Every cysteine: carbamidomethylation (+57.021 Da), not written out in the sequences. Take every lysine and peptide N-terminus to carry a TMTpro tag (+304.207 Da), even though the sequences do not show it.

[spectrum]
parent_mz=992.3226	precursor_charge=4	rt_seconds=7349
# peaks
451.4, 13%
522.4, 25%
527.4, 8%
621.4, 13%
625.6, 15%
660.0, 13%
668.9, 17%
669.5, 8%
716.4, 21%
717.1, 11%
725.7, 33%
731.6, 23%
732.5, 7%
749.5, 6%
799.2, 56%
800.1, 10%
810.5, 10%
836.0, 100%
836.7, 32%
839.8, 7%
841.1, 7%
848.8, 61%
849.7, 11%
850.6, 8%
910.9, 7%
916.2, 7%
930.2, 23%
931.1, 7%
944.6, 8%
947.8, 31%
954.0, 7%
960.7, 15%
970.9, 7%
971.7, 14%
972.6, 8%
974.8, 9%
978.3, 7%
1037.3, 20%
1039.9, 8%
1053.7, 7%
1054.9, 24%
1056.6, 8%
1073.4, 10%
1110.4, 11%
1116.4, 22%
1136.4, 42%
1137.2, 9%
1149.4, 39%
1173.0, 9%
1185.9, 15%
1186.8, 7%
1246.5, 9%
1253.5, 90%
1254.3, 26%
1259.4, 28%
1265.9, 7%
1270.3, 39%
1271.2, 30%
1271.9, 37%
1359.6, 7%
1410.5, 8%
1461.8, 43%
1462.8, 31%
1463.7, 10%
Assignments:
451.4,y1
522.4,y2
621.4,y3
749.5,y4
1461.8,y11
947.8,y12++
1054.9,y14++
1136.4,y15++
1185.9,y16++
1259.4,y17++
1359.6,y19++
1053.7,b5
527.4,b5++
625.6,b7++
668.9,b8++
725.7,b9++
799.2,b10++
848.8,b11++
930.2,b12++
1037.3,b14++
1253.5,b15++
836.0,b15+++
954.0,b19+++
1039.9,b21+++
1073.4,b22+++
1149.4,b24+++
1173.0,b25+++
731.6,y11++ or y4-H2O
1462.8,y11 iso1
Candidate peptides:
1. KATGSPVSIFVYDVKPGAEEQTQVAK - 99%
Chemical formula: C155[13C]28H297N35[15N]8O52 | Calculated monoisotopic mass: 3965.2620 Da | Precursor mass error: -0.2 ppm | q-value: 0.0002 | Organism: Homo sapiens | Measured neutral mass: 3965.261 Da

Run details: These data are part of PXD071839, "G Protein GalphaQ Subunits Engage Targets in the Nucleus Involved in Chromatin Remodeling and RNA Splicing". Origin (species): Homo sapiens. Conditions of this sample: strain: HEK293A; material: cells; extract: streptavidin pulldown of biotinylated proteins; multiplexed conditions: Galphaq(Q209L)-TurboID, Galphaq(wild type)-TurboID, TurboID-CaaX control. The digest was prepared with trypsin. Instrument used: Orbitrap Fusion. Fragmentation used: CID. MS2 resolution: low (0.5 m/z tolerance).